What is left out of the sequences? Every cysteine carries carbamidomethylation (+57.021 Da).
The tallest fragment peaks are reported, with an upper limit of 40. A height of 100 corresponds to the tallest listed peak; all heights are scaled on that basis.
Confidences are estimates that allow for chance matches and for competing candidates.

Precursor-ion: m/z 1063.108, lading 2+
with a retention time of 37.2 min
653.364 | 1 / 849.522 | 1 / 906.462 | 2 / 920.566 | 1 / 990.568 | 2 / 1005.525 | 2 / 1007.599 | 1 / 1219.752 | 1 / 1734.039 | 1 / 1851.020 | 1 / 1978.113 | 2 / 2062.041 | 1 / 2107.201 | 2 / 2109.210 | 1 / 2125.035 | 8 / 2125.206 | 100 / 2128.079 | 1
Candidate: IYDESGKLVLSAPLNIHKK
Match confidence: probable, 90%
Formula: C97H161N25O28
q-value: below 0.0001
Residues whose order the peaks leave open: I1-D3, E4-L8, P13-H17
Peak labels: 849.522 (y7); 920.566 (y8); 1007.599 (y9); 1219.752 (y11); 1734.039 (y16); 906.462 (b8); 1005.525 (b9); 1851.020 (b17); 990.568 (y9-NH3); 2125.206 (precursor)

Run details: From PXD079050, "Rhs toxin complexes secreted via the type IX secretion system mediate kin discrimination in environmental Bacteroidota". Sample origin: Chryseobacterium nematophagum. Sample details: material: culture supernatant (secreted proteins); genotype: wild type; time: overnight culture; extract: TCA precipitation. Enzyme: trypsin. Spectra were acquired on timsTOF HT.